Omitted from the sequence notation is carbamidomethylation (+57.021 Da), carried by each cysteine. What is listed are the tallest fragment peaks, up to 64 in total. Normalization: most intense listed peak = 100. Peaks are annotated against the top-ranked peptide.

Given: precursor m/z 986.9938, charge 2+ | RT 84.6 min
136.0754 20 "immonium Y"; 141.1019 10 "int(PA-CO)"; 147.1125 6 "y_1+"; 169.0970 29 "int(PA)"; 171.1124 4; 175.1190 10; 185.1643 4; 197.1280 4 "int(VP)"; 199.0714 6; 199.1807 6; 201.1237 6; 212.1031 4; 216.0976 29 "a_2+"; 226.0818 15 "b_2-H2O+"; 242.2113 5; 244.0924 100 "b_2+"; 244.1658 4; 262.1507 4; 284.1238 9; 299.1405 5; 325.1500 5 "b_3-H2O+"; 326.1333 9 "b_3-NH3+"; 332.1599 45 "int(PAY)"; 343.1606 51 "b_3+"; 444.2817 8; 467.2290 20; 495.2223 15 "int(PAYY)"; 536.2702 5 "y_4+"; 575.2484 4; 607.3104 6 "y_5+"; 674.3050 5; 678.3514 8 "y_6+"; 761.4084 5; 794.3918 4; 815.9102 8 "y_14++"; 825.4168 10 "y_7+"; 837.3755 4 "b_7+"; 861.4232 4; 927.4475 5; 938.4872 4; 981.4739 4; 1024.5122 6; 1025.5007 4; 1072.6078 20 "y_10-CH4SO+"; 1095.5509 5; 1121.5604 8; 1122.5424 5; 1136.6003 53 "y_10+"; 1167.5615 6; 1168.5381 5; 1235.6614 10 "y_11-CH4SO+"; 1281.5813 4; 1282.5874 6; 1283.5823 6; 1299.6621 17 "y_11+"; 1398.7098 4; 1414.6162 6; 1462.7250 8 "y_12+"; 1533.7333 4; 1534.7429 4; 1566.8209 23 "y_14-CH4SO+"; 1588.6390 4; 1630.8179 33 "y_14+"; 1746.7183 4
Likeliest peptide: NEVPAYYPTLFAAM(+15.99)LEK (prob. 0.99)
PTMs: oxidation on M14
Elemental formula: C92H137N19O27S
Theoretical neutral mass: 1971.9652 Da
Precursor mass error: +4.0 ppm
Matched intensity: 72%
Cleavages seen: 10 of 16
Species: Ectocarpus siliculosus
Measured neutral mass: 1971.973 Da
Order not shown by the fragments: N1-E2, P4-A5, P8-L10, M14-E16

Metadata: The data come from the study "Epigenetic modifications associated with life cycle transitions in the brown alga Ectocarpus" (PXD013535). Sample organism: Ectocarpus siliculosus. Sample conditions: strain: Ec32; material: histones from isolated nuclei; extract: acid-extracted histones, SDS-PAGE gel band, protease digest. Proteins were subjected to digestion with trypsin. These are HCD spectra acquired on Q Exactive HF-X.